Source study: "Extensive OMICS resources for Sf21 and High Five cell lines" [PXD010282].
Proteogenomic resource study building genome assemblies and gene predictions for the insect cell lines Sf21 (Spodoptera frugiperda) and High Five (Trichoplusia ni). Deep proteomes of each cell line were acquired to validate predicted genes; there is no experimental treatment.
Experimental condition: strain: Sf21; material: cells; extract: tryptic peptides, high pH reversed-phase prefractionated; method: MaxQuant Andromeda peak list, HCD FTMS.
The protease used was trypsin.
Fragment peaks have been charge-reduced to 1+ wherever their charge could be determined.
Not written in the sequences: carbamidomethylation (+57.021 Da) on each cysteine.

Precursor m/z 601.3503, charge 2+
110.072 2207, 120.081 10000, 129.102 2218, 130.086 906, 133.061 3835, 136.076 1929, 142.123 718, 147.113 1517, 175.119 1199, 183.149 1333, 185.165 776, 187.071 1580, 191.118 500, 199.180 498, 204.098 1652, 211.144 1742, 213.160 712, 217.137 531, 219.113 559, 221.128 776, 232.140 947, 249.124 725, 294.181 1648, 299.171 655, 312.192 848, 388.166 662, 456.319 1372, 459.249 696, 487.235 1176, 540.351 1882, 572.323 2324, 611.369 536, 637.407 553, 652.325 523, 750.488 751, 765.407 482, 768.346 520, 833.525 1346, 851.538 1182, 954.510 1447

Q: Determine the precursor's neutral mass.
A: 1200.686 Da, calculated as (m/z − 1.00728) × 2.

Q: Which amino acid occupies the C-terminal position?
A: Residue: asparagine (N).

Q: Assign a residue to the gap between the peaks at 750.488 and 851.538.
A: Gap of 101.050 observed, consistent with residue mass 101.048 for threonine (T).

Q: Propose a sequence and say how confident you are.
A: KQGLLPLTFAN (0.99)

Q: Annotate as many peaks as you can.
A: 120.08: imm(F) | 133.06: y1 | 183.15: int(LP-CO) | 187.07: y2-NH3 | 191.12: int(FA-CO) | 204.10: y2 | 211.14: int(LP) | 219.11: int(FA) | 221.13: int(TF-CO) | 249.12: int(TF) | 294.18: int(PLT-H2O) | 299.17: int(QGL) | 312.19: int(PLT) | 540.35: b5 | 637.41: b6 | 750.49: b7 | 833.53: b8-H2O | 851.54: b8

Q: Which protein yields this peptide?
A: Aconitate hydratase, mitochondrial (LOC118264042, A0A9R0CX38, Spodoptera frugiperda), residues 707 to 717.

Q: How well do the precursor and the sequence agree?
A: By calculation the m/z is 601.3506, which means an error of -0.5 ppm.